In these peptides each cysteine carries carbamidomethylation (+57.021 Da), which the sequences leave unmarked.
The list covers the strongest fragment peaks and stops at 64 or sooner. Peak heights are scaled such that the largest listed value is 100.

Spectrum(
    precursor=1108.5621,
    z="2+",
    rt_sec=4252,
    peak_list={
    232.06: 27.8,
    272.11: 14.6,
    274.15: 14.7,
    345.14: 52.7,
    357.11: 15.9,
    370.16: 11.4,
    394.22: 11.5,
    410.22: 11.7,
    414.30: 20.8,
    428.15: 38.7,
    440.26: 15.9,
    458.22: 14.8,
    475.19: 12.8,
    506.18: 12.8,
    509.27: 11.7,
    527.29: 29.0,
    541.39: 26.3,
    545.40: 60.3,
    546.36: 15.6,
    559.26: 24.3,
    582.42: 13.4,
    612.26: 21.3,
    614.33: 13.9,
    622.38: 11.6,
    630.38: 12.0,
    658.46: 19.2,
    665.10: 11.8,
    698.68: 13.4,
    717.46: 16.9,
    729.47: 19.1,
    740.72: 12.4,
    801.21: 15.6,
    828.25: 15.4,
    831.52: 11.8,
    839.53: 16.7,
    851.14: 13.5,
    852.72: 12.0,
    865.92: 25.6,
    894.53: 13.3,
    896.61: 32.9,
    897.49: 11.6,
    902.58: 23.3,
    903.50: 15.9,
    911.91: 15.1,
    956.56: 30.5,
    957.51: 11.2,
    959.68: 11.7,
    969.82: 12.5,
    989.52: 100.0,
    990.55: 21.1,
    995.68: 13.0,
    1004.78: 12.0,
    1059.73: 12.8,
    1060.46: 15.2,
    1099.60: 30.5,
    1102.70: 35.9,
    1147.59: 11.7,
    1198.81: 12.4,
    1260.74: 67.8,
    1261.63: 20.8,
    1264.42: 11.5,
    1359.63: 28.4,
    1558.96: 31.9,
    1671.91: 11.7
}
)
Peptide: VTASDAIAQVGTISANGDAEIGR [99%]
Mods: none
Molecular formula: C91H154N28O36
Theoretical neutral mass: 2215.1081 Da
Intensity explained: 52%
From protein: Chaperonin GroEL (groL, A0AAX3WAC8)
Protein's organism: Methylorubrum extorquens
Residues whose order the peaks leave open: V1-A3, S4-I7, G11-T12, G17-E20, I21-R23
Annotation: y10 = 989.52 | y13 = 1260.74 | y5 or b6 = 545.40 | y3 = 345.14 | y11 = 1102.70 | y16 = 1558.96 | b10 = 956.56 | parent-H2O^2+ = 1099.60 | b6-H2O = 527.29 | y14 = 1359.63 | y9 = 902.58 | y10 13C = 990.55 | y13 13C = 1261.63 | b7 = 658.46 | b8 = 729.47 | y7 = 717.46 | b9-H2O = 839.53 | y9 13C = 903.50 | b3 = 272.11 | b11-H2O = 995.68 | a7 = 630.38 | y8 = 831.52 | b18 or y17 = 1671.91 | b10 13C = 957.51

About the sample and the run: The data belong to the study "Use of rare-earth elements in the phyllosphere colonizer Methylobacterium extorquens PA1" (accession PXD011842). The sample comes from Methylorubrum extorquens PA1. Sample conditions: strain: PA1; material: bacterial cells. Proteins were cut into peptides with trypsin. These are HCD spectra acquired on Orbitrap Fusion. Expect fragment mass errors of up to 0.5 m/z.